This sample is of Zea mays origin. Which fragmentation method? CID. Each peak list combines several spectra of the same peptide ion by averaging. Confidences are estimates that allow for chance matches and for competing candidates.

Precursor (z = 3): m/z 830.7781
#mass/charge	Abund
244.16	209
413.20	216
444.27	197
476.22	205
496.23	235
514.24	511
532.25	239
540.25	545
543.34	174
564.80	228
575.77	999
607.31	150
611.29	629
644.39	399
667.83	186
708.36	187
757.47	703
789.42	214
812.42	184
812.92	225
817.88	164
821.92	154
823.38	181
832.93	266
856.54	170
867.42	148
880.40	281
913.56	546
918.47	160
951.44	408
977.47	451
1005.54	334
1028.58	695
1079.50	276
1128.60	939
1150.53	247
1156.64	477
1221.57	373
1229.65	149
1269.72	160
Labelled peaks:
y2 244.16
y4 444.27
y5 543.34
y6 644.39
y7 757.47
y8 856.54
y9 913.56
y10 1028.58
y11 1156.64
y12 1269.72
b6 607.31
b7 708.36
b8 823.38
b9 880.40
b10 951.44
b11 1079.50
b12 1150.53
b13 1221.57
Matches: {"LPPNANTDGAQAALQDGVLTVTVPK": "98%"}
Backbone bonds with an ion: 17 of 24; Order not shown by the fragments: L1-N6, T22-V23, P24-K25